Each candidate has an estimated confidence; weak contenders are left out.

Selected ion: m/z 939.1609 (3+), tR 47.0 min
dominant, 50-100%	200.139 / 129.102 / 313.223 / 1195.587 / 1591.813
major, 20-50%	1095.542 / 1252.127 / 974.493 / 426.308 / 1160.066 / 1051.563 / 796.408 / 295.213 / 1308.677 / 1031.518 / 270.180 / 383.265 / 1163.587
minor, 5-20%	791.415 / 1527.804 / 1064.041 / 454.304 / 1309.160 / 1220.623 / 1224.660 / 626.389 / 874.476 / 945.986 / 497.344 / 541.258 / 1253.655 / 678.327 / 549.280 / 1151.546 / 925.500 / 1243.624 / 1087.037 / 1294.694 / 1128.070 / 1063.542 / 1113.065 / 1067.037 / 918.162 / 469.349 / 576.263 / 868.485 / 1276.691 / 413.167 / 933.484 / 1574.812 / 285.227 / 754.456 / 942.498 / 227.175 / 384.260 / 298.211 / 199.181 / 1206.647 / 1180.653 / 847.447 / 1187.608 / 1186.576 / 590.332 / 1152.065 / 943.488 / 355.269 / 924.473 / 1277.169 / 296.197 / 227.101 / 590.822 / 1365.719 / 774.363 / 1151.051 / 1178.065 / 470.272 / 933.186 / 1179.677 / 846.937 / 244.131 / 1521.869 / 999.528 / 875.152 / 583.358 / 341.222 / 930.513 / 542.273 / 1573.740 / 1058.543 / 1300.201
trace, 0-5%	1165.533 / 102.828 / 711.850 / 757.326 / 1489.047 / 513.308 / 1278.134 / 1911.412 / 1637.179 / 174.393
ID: AKIIAEGANGPTTPEADKIFLERNIM[Oxidation]
Match confidence: very strong
Mods: oxidation on M26 | Elemental formula: C123H203N33O40S | Precursor mass error: +0.8 ppm | Explained intensity: 70% | Bond coverage: 18 of 25 | Source protein: Glutamate dehydrogenase 1, mitochondrial (GLUD1, P00367) | Taxon: Homo sapiens | Observed mass: 2814.461 Da | Stretches of unproven order: A1-K2, P11-T12, P14-E15, I19-F20, R23-M26
Explained peaks:
199.181	int II-28
200.139	b(2)
227.101	int PE
227.175	int II
244.131	int DK
285.227	a(3)
295.213	b(3)-18
296.197	b(3)-17
298.211	int IIA
313.223	b(3)
355.269	int KII
413.167	int PEAD
426.308	b(4)
469.349	a(5)
497.344	b(5)
541.258	int PEADK
549.280	y(4)
590.332	y(9)^2
626.389	b(6)
678.327	y(5)
754.456	b(8)
791.415	y(6)
796.408	y(13)^2
846.937	y(14)^2
868.485	b(9)
874.476	y(7)-64
925.500	b(10)
933.484	prec-17^3
942.498	y(17)-64^2
945.986	y(16)^2
974.493	y(17)^2
1031.518	y(18)^2
1051.563	y(8)
1063.542	y(20)-64^2
1064.041	y(20)-64^2 iso1
1067.037	y(19)^2
1087.037	y(20)-17^2
1095.542	y(20)^2
1128.070	y(21)-64^2
1151.051	y(21)-18^2
1151.546	y(21)-17^2
1160.066	y(21)^2
1163.587	y(22)-64^2
1186.576	y(22)-18^2
1195.587	y(22)^2
1206.647	b(13)-18
1224.660	b(13)
1243.624	y(23)-17^2
1252.127	y(23)^2
1276.691	y(10)-18
1294.694	y(10)
1308.677	y(24)^2
1365.719	y(11)
1591.813	y(13)

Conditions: Species: Homo sapiens. The study builds a mass spectrometry based draft of the human proteome from many human tissues, body fluids and cell lines, with the aim of detecting as many proteins as possible, including 'missing proteins'. These runs appear to be the adopted collection in which each sample was split into about 24 fractions, each measured separately. Fragmentation by HCD.